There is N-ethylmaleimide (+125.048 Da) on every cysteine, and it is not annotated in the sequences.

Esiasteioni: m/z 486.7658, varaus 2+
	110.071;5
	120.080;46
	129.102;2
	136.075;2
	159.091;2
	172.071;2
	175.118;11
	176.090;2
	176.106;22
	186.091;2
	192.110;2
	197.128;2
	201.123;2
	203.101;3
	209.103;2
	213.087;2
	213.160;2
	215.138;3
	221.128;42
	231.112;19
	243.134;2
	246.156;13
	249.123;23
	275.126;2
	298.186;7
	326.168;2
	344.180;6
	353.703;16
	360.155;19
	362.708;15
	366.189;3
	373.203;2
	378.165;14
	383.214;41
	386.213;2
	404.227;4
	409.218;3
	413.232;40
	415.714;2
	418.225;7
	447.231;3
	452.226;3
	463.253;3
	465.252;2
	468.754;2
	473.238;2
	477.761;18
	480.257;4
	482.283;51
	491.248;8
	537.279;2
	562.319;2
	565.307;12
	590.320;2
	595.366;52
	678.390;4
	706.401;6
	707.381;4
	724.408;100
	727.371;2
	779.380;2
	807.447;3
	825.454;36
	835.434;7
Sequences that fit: {"FTELVHAR": "secure, 99%"}
Mods: none
Mass error: -1.9 ppm
Cleavages seen: 7 of 7
Specificity: one end was not made by the enzyme
Marked peaks: 175.118: y1 | 246.156: y2 | 383.214: y3 | 482.283: y4 | 595.366: y5 | 298.186: y5++ | 724.408: y6 | 362.708: y6++ | 825.454: y7 | 413.232: y7++ | 249.123: b2 | 378.165: b3 | 491.248: b4 | 590.320: b5 | 727.371: b6 | 366.189: y3-NH3 | 465.252: y4-NH3 | 706.401: y6-H2O | 707.381: y6-NH3 | 353.703: y6-H2O++ | 807.447: y7-H2O | 404.227: y7-H2O++ | 231.112: b2-H2O | 360.155: b3-H2O | 473.238: b4-H2O | 221.128: a2 | 463.253: a4 | 562.319: a5 | 477.761: parent-H2O++ | 209.103: internal-HA | 213.160: internal-LV | 215.138: internal-EL-CO | 243.134: internal-EL | 326.168: internal-TEL-H2O | 344.180: internal-TEL | 110.071: immonium H | 120.080: immonium F

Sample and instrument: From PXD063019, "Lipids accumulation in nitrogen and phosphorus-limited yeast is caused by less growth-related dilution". The study's record names Yarrowia lipolytica and Rhodotorula toruloides. Recorded for this sample: strain: IFO0880; material: cells; method: label-free data-dependent acquisition, Orbitrap Fusion Lumos. Digestion was done with trypsin. Fragmentation was done with HCD.